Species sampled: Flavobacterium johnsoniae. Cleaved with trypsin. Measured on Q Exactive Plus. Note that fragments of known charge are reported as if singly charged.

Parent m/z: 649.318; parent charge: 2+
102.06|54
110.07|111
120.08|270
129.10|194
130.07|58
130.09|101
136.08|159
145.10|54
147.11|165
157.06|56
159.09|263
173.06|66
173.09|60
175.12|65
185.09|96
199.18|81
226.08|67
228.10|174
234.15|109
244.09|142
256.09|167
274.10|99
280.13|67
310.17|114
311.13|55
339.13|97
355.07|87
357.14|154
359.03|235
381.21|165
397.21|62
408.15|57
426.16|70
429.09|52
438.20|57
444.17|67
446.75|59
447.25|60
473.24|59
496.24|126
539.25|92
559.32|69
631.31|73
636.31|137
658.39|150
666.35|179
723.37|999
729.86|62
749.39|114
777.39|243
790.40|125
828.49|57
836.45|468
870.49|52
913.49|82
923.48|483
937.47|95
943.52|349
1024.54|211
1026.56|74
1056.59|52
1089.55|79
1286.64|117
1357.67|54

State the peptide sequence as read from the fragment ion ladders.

Since the precursor at m/z 649.318 has charge 2+, its neutral mass is 1296.621 Da.

The y series is read from the C-terminus and starts from water plus a proton (19.018):
y1 147.11: +128.09 = K
y2 234.15: +87.04 = S
y3 381.21: +147.06 = F
y4 496.24: +115.03 = D
y6 666.35: +170.11 = possibly A + V, or G + L/I
y7 723.37: +57.02 = G
y8 836.45: +113.08 = L/I
y9 923.48: +87.03 = S
y10 1024.54: +101.06 = T
From the end of the y ladder to the whole peptide (MH+): 273.09 = an unresolved gap

b series (read from the N-terminus; start 1.007, a proton):
b2 173.06: +172.05 = possibly D + G
b3 274.10: +101.04 = T

These steps get as far as (172.05 Da)TTSLG(170.11 Da)DFSK, leaving the gaps open. L = Leu or Ile.

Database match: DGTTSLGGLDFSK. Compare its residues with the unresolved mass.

172.05: DG, 172.048 by calculation
170.11: GL, 170.106 by calculation
Calculated mass 1296.620 Da; observed 1296.621 Da.

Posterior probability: 99%
Fragment matches: F immonium = 120.08, y1-H2O = 129.10, y1-NH3 = 130.09, y1 = 147.11, b2 = 173.06, y2 = 234.15, b3-H2O = 256.09, b3 = 274.10, b4-H2O = 357.14, y3 = 381.21, b5-H2O = 444.17, y4 = 496.24, y6 = 666.35, y7 = 723.37, y8 = 836.45, y9 = 923.48, y10 = 1024.54